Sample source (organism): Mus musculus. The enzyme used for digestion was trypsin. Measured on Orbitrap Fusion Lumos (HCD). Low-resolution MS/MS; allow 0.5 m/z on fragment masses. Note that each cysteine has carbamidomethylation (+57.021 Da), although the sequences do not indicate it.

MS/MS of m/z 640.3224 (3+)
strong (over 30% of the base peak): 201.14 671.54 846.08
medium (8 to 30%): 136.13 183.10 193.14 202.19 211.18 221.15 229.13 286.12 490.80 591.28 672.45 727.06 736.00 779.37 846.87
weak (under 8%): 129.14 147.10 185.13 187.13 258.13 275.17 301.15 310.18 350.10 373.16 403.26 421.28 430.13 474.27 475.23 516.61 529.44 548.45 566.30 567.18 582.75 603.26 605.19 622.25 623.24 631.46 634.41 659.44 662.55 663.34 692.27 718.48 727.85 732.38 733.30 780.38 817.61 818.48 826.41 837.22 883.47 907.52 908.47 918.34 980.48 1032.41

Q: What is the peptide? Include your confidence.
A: {"DLGYEPLVNWEEAKQK": "very strong"}

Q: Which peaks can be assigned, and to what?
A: imm(Y) 136.13, y1 147.10, a2 201.14, b2-H2O 211.18, b2 229.13, y2 275.17, b3 286.12, y3 403.26, y4 474.27, y9²⁺ 566.30, y5 603.26, y11²⁺ 671.54, y12-H2O²⁺ 727.06, y6 732.38, y6 isotope 733.30, y12²⁺ 736.00, y13²⁺ 817.61, y14²⁺ 846.08, y7 918.34, y8 1032.41

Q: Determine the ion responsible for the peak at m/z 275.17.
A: The m/z 275.17 peak is y2, meaning the last 2 residues (QK), charge 1+.

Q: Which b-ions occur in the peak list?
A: b2 and b3.

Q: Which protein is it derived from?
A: 3 beta-hydroxysteroid dehydrogenase/Delta 5-->4-isomerase type 1 (Hsd3b1, P24815), residues 337 to 352.

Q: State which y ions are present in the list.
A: y1, y2, y3, y4, y5, y6, y7, y8, y9, y11, y12, y13 and y14.